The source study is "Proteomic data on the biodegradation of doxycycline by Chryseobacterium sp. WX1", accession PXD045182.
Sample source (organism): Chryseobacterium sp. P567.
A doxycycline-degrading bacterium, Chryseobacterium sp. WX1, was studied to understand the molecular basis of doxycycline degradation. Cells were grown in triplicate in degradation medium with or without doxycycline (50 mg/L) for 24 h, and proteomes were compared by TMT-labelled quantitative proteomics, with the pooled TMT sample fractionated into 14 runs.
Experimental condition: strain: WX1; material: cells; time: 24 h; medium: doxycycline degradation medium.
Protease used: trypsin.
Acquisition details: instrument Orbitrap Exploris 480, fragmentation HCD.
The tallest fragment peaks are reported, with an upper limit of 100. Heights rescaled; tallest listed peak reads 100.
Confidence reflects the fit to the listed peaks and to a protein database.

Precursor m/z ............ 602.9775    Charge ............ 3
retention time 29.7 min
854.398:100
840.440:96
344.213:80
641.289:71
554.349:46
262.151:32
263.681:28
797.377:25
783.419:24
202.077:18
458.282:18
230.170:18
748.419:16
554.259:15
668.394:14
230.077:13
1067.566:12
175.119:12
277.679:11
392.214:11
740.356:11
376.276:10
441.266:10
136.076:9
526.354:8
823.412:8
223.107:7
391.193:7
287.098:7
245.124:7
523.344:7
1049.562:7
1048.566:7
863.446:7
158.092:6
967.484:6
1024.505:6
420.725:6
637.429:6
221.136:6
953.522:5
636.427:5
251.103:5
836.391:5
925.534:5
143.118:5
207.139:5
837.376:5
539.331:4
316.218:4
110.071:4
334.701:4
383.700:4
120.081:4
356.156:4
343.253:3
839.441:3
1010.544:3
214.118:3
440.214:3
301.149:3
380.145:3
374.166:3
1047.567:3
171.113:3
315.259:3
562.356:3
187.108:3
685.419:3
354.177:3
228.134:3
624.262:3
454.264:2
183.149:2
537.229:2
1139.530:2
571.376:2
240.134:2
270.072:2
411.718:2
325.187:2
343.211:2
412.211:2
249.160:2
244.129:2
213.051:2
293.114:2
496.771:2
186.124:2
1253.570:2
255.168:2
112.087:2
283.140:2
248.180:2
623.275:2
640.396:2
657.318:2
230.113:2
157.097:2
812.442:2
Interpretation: [TMT6plex]-NPLNDGLGGVSYESR
Chance of being right: 0.99
Close rivals: none close
Chemical formula: C74[13C]4H124N21[15N]O27
Calculated monoisotopic mass: 1805.9111 Da
Mass error: -0.2 ppm
Share of listed intensity explained: 76%
Backbone bonds with an ion: 14 of 14
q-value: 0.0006
Protein: TonB-dependent receptor (EU348_08880, A0A411DLW0)
Residues: 279-293
Order taken from the database: none
Marked peaks: y8 at 854.398, b6 at 840.440, b1 at 344.213, y5 at 641.289, b3 at 554.349, y2 at 262.151, y7 at 797.377, b5 at 783.419, tag ion at 230.170, y4 at 554.259, b4 at 668.394, int. ND at 230.077, b9 at 1067.566, y1 at 175.119, y6 at 740.356, b2 at 441.266, imm Y at 136.076, a3 at 526.354, b6-NH3 at 823.412, int. SY-CO at 223.107, y3 at 391.193, int. NDG at 287.098, y2-NH3 at 245.124, b9-H2O at 1049.562, y1-NH3 at 158.092, y9 at 967.484, y10 at 1024.505, b7 at 953.522, int. SY at 251.103, y8-H2O at 836.391, a7 at 925.534, int. GL-CO at 143.118, y8-NH3 at 837.376, a1 at 316.218, b8 at 1010.544, int. GGV at 214.118, int. PLND at 440.214, int. GGVS at 301.149, int. SYE at 380.145, y3-NH3 at 374.166, int. GL at 171.113, int. VS at 187.108, int. LN at 228.134, y5-NH3 at 624.262, y4-NH3 at 537.229, y11 at 1139.530, int. PLN at 325.187, int. GVS at 244.129, int. YE at 293.114, y12 at 1253.570, imm R-NH3 at 112.087, y5-H2O at 623.275, a4 at 640.396, int. GV at 157.097, a6 at 812.442